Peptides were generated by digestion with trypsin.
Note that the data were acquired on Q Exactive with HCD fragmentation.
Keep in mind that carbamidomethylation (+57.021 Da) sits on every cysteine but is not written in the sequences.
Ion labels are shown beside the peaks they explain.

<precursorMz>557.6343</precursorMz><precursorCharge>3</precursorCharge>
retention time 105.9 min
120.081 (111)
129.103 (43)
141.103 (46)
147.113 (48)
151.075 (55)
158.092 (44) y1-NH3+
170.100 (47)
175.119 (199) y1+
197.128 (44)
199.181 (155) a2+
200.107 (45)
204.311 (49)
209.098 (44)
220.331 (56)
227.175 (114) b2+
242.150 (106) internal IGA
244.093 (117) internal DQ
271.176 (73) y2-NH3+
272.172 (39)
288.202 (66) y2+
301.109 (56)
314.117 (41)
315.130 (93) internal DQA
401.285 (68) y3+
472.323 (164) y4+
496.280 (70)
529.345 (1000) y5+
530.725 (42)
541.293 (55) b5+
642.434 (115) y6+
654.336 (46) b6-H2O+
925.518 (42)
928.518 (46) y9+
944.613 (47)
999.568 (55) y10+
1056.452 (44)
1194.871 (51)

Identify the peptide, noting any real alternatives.
LLDQAMAGDNIGALLR (0.99)

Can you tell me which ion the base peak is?
That peak, m/z 529.345, is y5+: the last 5 residues (GALLR), charge 1+.